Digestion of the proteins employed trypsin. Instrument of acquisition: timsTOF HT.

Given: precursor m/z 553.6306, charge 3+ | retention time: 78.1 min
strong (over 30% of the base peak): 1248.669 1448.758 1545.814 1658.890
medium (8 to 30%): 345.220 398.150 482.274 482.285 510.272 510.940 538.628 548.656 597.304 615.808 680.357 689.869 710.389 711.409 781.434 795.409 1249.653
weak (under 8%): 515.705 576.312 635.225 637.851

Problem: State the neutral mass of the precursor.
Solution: M = (m/z − 1.00728) × 3 = 1657.870 Da.

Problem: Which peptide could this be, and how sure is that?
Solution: LPAEPLEQALN(deam)HLGR (prob. 90%)

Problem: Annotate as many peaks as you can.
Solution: y3 at 345.220, y4 at 482.285, y10++ at 576.312, y5 at 597.304, y12-H2O++ at 680.357, y6 at 710.389, y7 at 781.434, y11 at 1248.669, y13 at 1448.758, y14 at 1545.814, parent at 1658.890

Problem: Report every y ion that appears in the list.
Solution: y3, y4, y5, y6, y7, y10, y11, y13 and y14.